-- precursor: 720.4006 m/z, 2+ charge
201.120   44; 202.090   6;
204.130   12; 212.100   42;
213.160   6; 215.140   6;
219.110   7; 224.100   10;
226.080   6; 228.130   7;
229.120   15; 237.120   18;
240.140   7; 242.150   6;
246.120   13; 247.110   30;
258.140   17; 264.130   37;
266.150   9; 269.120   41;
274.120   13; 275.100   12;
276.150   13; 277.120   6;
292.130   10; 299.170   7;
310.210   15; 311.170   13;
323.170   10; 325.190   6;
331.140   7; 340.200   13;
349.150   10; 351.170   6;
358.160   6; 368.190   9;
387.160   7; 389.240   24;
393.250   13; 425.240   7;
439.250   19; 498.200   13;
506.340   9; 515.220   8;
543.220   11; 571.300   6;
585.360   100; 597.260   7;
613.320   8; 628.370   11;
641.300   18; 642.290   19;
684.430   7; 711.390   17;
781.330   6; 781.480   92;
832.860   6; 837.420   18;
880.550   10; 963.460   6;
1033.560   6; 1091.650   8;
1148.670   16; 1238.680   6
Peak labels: y_3 +LEK at 389.240; y_5 +PV at 585.360; y_6 +V at 684.430; y_7 +P at 781.480; y_8 +V at 880.550; y_10 +PN at 1091.650; y_11 +G at 1148.670; b_2 +QY at 292.130; b_3 +G at 349.150; b_2-18 at 274.120; b_2-17 at 275.100; b_3-18 at 331.140; b_5-17 at 543.220; b_6-18 at 641.300; b_6-17 at 642.290; b_8-18 at 837.420; b_10-18 at 1033.560; a_2 at 264.130; precursor-18(2+) at 711.390; internal-VL at 213.160; internal-PVL at 310.210; internal-PNV at 311.170; internal-GPNV at 368.190; internal-VPVP at 393.250
Peptide: QYGPNVPVPVLEK [99%]
PTMs: none | Calculated mass: 1438.7820 Da | Precursor error: +3.2 ppm | Intensity explained: 51% | Cleavages seen: 7 of 12 | Observed mass: 1438.787 Da | Order not shown by the fragments: Q1-Y2, P4-N5, P9-V10, L11-K13

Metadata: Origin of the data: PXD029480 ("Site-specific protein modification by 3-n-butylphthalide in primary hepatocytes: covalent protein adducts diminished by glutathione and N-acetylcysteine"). The sample was obtained from Rattus norvegicus. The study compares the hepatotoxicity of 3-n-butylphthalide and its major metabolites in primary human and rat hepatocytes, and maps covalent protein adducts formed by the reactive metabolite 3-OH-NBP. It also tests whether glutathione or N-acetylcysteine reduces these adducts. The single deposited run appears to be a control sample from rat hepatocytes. Digestion of the proteins employed trypsin. Analysis was carried out on Q Exactive HF-X.